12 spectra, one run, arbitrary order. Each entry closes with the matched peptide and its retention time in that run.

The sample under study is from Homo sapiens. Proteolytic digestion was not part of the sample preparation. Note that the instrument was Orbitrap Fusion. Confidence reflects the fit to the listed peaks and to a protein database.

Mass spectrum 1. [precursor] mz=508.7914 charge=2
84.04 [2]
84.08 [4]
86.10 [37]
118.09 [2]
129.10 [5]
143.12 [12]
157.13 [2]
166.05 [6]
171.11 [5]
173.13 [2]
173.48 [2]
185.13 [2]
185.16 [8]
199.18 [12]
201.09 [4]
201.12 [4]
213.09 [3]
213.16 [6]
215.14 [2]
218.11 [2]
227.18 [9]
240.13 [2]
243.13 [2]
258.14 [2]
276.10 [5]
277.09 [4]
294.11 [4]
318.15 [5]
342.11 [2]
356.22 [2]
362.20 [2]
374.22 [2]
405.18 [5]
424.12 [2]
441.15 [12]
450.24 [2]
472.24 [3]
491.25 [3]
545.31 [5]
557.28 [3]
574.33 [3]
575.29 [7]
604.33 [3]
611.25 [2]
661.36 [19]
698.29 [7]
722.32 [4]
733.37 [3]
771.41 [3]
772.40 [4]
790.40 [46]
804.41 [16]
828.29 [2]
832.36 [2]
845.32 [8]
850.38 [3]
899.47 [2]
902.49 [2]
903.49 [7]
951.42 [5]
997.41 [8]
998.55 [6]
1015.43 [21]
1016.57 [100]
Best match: LLESSLRQA
Posterior probability: 0.99
Close rivals: nothing close
Ions assigned: 86.10 L/I immonium; 199.18 a2; 201.09 y2-NH3; 218.11 y2; 227.18 b2; 356.22 b3; 374.22 y3; 574.33 y5; 661.36 y6; 772.40 y7-H2O; 790.40 y7; 903.49 y8; 1016.57 precursor
Recorded at 41.9 min

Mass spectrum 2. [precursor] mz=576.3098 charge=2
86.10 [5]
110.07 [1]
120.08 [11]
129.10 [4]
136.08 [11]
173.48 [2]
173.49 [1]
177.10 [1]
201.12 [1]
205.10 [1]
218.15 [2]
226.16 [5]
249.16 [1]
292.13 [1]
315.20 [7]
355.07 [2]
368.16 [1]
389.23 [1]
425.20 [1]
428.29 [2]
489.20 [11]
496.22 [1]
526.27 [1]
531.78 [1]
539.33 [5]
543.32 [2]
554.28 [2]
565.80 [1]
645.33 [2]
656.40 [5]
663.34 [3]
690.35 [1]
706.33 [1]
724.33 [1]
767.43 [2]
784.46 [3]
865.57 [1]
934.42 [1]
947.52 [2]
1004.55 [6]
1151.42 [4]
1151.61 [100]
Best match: FGYQLDLPKA
Posterior probability: 0.99
Close rivals: nothing close
Ions assigned: 86.10 L/I immonium; 120.08 F immonium; 136.08 Y immonium; 177.10 a2; 201.12 y2-NH3; 205.10 b2; 218.15 y2; 315.20 y3; 368.16 b3; 428.29 y4; 496.22 b4; 531.78 b9++; 543.32 y5; 656.40 y6; 706.33 b6-H2O; 724.33 b6; 767.43 y7-NH3; 784.46 y7; 947.52 y8; 1004.55 y9; 1151.61 precursor
Recorded at 72.5 min

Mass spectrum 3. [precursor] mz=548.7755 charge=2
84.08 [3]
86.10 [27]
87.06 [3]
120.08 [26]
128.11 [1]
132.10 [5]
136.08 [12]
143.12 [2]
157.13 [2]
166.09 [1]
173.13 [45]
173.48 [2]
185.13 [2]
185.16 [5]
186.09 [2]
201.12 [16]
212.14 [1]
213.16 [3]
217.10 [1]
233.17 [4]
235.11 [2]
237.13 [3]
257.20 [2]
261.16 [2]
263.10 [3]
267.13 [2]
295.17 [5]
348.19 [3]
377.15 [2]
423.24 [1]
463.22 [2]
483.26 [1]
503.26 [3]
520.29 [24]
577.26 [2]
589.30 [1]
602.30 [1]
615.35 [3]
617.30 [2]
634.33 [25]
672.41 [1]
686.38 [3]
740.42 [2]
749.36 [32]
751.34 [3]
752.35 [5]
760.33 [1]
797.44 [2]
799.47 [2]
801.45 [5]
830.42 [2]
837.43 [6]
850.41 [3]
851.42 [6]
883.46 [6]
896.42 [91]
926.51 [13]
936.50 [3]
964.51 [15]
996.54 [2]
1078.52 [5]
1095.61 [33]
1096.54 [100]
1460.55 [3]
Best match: SLFDNPRTF
Posterior probability: 0.99
Close rivals: nothing close
Ions assigned: 86.10 L/I immonium; 87.06 N immonium; 120.08 F immonium; 166.09 y1; 173.13 a2; 201.12 b2; 233.17 internal LF-CO; 235.11 internal FD-CO; 261.16 internal LF; 263.10 internal FD; 267.13 y2; 348.19 b3; 377.15 internal FDN; 423.24 y3; 463.22 b4; 503.26 y4-NH3; 520.29 y4; 577.26 b5; 617.30 y5-NH3; 634.33 y5; 749.36 y6; 830.42 b7; 896.42 y7; 1096.54 precursor
Recorded at 69.6 min

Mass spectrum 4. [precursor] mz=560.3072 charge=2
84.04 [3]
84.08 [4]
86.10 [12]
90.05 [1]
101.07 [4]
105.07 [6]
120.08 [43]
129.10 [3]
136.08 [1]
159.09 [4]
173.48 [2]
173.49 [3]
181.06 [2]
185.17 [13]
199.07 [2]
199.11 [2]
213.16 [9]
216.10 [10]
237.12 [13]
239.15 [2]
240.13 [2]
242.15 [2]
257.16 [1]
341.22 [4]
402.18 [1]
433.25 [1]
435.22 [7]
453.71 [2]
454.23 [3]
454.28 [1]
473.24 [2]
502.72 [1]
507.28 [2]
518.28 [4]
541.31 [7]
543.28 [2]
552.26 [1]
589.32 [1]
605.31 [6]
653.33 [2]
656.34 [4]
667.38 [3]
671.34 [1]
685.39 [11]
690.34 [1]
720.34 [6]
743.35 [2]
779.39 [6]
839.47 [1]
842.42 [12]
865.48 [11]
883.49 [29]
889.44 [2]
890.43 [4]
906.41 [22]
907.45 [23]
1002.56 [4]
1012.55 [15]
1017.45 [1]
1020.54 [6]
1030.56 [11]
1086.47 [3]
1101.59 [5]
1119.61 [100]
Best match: VLQKSEPTFA
Posterior probability: 0.99
Close rivals: nothing close
Ions assigned: 84.04 E-H2O immonium; 84.08 K-NH3 immonium; 86.10 L/I immonium; 90.05 y1; 101.07 Q immonium; 120.08 F immonium; 185.17 a2; 199.11 internal PT; 213.16 b2; 237.12 y2; 242.15 internal LQ; 257.16 internal QK; 341.22 b3; 433.25 b8-H2O++; 435.22 y4; 454.23 y8++; 473.24 internal QKSE; 667.38 b6-H2O; 685.39 b6; 779.39 y7; 865.48 b8-H2O; 883.49 b8; 889.44 y8-H2O; 890.43 y8-NH3; 907.45 y8; 1002.56 a9; 1012.55 b9-H2O; 1020.54 y9; 1030.56 b9; 1119.61 precursor
Likely interfering peptide: SQWDSPM[Oxidation]RV/2 at m/z 561.26, with 216.10 b2; 402.18 b3; 518.28 y4; 605.31 y5; 720.34 y6; 906.41 y7
Recorded at 40.1 min

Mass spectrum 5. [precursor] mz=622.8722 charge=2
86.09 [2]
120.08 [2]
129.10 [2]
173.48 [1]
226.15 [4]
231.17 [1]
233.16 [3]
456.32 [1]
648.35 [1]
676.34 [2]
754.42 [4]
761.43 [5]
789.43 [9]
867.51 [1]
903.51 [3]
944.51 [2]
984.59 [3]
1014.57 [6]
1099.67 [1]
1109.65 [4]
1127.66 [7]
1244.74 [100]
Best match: FIGDRSIPKLV
Posterior probability: 0.99
Close rivals: nothing close
Ions assigned: 86.09 L/I immonium; 120.08 F immonium; 231.17 y2; 233.16 a2; 456.32 y4; 648.35 a6; 676.34 b6; 761.43 a7; 789.43 b7; 984.59 y9; 1014.57 b9; 1099.67 a10; 1109.65 b10-H2O; 1127.66 b10; 1244.74 precursor
Recorded at 66.0 min

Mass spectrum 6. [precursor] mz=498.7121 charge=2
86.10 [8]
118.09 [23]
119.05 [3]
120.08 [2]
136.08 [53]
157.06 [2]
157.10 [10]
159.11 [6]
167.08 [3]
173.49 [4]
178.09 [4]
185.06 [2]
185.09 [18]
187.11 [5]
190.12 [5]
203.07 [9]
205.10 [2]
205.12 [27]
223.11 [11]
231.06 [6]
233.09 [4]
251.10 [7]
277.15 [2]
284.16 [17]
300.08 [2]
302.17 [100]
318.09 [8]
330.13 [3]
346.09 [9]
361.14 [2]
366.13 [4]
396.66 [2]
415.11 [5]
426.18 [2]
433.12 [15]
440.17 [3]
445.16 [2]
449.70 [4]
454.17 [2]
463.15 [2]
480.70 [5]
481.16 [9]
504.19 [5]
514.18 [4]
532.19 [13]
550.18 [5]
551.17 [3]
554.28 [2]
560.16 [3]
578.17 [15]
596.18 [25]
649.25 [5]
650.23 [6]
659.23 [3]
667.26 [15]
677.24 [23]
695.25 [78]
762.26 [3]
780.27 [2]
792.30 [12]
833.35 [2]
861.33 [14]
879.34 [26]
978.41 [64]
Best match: YSDDDVPSV
Posterior probability: 0.99
Close rivals: nothing close
Ions assigned: 118.09 y1; 136.08 Y immonium; 157.10 internal PS-CO; 167.08 internal PS-H2O; 185.06 internal SD-H2O; 185.09 internal PS; 187.11 y2-H2O; 203.07 internal SD; 205.12 y2; 223.11 a2; 231.06 internal DD; 233.09 b2-H2O; 251.10 b2; 284.16 y3-H2O; 300.08 internal SDD-H2O; 302.17 y3; 318.09 internal SDD; 330.13 internal DDV; 346.09 internal DDD; 366.13 b3; 433.12 internal SDDD; 445.16 internal DDDV; 463.15 b4-H2O; 481.16 b4; 578.17 b5-H2O; 596.18 b5; 667.26 a6; 677.24 b6-H2O; 695.25 b6; 792.30 b7; 833.35 y8; 861.33 b8-H2O; 879.34 b8
Recorded at 56.0 min

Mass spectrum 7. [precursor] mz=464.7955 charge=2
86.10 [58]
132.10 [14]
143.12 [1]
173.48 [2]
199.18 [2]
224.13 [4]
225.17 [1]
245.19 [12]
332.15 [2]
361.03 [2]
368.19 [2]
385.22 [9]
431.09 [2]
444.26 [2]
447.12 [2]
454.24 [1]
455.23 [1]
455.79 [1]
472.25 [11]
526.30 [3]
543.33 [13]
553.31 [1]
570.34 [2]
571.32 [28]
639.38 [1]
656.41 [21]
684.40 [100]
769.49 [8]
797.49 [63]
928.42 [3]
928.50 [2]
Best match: RLDSVLLL
Posterior probability: 0.98
Close rivals: nothing close
Ions assigned: 86.10 L/I immonium; 132.10 y1; 245.19 y2; 368.19 b3-NH3; 385.22 b3; 444.26 a4; 454.24 b4-H2O; 455.23 b4-NH3; 455.79 precursor-H2O++; 472.25 b4; 543.33 a5; 553.31 b5-H2O; 571.32 b5; 656.41 a6; 684.40 b6; 769.49 a7; 797.49 b7
Recorded at 84.4 min

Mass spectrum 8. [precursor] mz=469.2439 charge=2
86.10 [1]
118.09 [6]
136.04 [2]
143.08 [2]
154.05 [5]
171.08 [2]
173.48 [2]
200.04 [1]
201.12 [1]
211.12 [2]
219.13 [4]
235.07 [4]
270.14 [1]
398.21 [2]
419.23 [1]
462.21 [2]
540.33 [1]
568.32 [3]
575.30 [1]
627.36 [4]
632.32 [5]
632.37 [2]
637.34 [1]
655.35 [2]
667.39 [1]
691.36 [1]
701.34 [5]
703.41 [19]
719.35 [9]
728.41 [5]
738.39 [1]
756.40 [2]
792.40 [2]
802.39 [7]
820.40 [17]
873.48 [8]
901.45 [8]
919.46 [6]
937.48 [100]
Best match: SM[Oxidation]ARIGSTV
Posterior probability: 0.99
Close rivals: nothing close
Ions assigned: 86.10 L/I immonium; 118.09 y1; 171.08 b2-CH4SO; 201.12 y2-H2O; 219.13 y2; 235.07 b2; 398.21 b4-CH4SO; 462.21 b4; 568.32 b6-CH4SO; 575.30 b5; 632.32 b6; 632.37 y6; 655.35 b7-CH4SO; 691.36 a7; 701.34 b7-H2O; 703.41 y7; 719.35 b7; 756.40 b8-CH4SO; 792.40 a8; 802.39 b8-H2O; 820.40 b8; 937.48 precursor
Recorded at 27.5 min

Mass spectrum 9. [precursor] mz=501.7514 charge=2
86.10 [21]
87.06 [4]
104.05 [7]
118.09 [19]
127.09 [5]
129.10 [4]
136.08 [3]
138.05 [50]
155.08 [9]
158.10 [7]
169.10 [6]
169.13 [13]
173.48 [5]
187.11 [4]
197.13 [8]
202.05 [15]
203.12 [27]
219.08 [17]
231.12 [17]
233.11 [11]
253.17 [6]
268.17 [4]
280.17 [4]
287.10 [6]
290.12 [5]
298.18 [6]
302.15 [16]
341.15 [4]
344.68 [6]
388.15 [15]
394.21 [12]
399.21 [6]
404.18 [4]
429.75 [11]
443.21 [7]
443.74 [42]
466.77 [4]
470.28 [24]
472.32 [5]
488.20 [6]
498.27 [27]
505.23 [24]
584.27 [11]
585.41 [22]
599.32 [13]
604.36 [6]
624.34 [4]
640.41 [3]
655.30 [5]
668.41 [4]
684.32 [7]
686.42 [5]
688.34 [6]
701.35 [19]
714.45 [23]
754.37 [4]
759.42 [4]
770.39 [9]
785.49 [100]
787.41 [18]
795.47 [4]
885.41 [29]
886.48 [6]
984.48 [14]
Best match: MVAPVTGNDV
Posterior probability: 0.99
Close rivals: nothing close
Ions assigned: 87.06 N immonium; 104.05 M immonium; 118.09 y1; 203.12 a2; 231.12 b2; 233.11 y2; 268.17 internal VAP; 280.17 internal PVT-H2O; 287.10 internal GND; 298.18 internal PVT; 302.15 b3; 388.15 internal TGND; 399.21 b4; 404.18 y4; 470.28 a5; 488.20 y5-NH3; 498.27 b5; 505.23 y5; 584.27 internal PVTGND; 599.32 b6; 684.32 y7-NH3; 701.35 y7; 754.37 y8-H2O; 770.39 b8; 885.41 b9
Likely interfering peptide: AM[Oxidation]AELRVVV/2 at m/z 502.29, with 219.08 b2; 290.12 b3; 472.32 y4; 585.41 y5; 688.34 b6; 714.45 y6; 785.49 y7; 787.41 b7; 886.48 b8
Recorded at 55.3 min

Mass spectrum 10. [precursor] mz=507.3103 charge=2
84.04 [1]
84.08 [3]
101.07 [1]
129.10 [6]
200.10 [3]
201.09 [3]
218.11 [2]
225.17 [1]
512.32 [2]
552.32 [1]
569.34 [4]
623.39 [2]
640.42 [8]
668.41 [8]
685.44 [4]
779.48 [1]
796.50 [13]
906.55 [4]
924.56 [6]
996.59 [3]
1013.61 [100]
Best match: RLLEGVKQA
Posterior probability: 0.99
Close rivals: nothing close
Ions assigned: 84.04 E-H2O immonium; 84.08 K-NH3 immonium; 101.07 Q immonium; 200.10 y2-H2O; 201.09 y2-NH3; 218.11 y2; 512.32 b4; 552.32 b5-NH3; 569.34 b5; 640.42 a6; 668.41 b6; 779.48 b7-NH3; 796.50 b7; 906.55 b8-H2O; 924.56 b8; 1013.61 precursor
Recorded at 33.6 min

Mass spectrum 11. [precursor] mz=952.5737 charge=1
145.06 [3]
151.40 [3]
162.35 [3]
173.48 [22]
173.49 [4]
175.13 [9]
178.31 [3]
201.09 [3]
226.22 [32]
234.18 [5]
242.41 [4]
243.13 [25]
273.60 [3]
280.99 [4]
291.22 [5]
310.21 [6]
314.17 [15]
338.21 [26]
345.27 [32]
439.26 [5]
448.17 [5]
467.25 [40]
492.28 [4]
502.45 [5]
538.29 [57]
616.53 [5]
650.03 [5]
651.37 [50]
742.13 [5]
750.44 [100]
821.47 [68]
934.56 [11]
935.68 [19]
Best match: [Gln->pyro-Glu]-QLLEALVAL
Posterior probability: 0.99
Close rivals: nothing close
Ions assigned: 201.09 internal EA; 243.13 internal LE; 310.21 a3; 314.17 internal LEA; 338.21 b3; 439.26 a4; 467.25 b4; 538.29 b5; 651.37 b6; 750.44 b7; 821.47 b8; 934.56 precursor-H2O
Recorded at 113.4 min

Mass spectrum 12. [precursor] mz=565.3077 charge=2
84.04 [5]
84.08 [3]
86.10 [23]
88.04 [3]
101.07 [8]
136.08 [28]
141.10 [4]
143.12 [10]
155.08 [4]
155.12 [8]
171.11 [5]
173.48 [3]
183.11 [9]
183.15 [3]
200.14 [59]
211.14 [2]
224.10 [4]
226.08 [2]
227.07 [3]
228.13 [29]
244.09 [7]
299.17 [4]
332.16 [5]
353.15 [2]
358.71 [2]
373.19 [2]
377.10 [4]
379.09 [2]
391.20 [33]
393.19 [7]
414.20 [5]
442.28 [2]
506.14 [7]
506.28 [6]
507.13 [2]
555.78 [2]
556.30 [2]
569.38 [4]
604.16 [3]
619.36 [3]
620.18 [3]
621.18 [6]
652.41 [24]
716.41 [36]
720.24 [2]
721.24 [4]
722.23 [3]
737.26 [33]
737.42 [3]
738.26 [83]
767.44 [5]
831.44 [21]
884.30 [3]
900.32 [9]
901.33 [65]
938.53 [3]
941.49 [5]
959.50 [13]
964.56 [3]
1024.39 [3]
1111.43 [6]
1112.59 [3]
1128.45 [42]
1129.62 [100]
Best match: GLQDPIIARM[Oxidation]
Posterior probability: 0.99
Close rivals: nothing close
Ions assigned: 84.04 Q-NH3 immonium; 86.10 L/I immonium; 88.04 D immonium; 101.07 Q immonium; 143.12 a2; 171.11 b2; 299.17 b3; 358.71 y6++; 393.19 y3; 414.20 b4; 442.28 y4-CH4SO; 506.28 y4; 556.30 precursor-H2O++; 619.36 y5; 652.41 y6-CH4SO; 716.41 y6; 737.42 b7; 767.44 y7-CH4SO; 831.44 y7; 941.49 y8-H2O; 959.50 y8; 964.56 b9
Recorded at 51.9 min